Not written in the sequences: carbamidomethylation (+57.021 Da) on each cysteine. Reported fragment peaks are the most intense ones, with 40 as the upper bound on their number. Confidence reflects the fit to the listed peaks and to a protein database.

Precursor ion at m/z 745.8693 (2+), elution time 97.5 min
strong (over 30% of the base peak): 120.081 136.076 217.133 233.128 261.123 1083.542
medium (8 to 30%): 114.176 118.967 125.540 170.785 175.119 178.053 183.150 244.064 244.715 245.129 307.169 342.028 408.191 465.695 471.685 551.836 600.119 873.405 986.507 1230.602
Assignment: YPFPIEYYKDR 99%
Modified residues: none | Chemical formula: C73H99N15O19 | Share of listed intensity explained: 74% | Protein match: Large ribosomal subunit protein uL4m (CHLRE_12g520400v5, A0A2K3D422) | Neutral mass: 1489.724 Da | Order taken from the database: Y1-P2, E6-D10
Interpreted peaks:
| m/z | ion |
|---|---|
| 120.081 | F immonium |
| 136.076 | Y immonium |
| 175.119 | y1 |
| 217.133 | internal-PF-CO |
| 233.128 | a2 |
| 245.129 | internal-PF |
| 261.123 | b2 |
| 408.191 | b3 |
| 873.405 | y6 |
| 986.507 | y7 |
| 1083.542 | y8 |
| 1230.602 | y9 |

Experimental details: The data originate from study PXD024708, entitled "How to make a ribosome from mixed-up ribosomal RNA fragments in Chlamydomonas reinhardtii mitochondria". Biological source: Chlamydomonas reinhardtii. Proteins were cut into peptides with trypsin. Spectrometer: Q Exactive.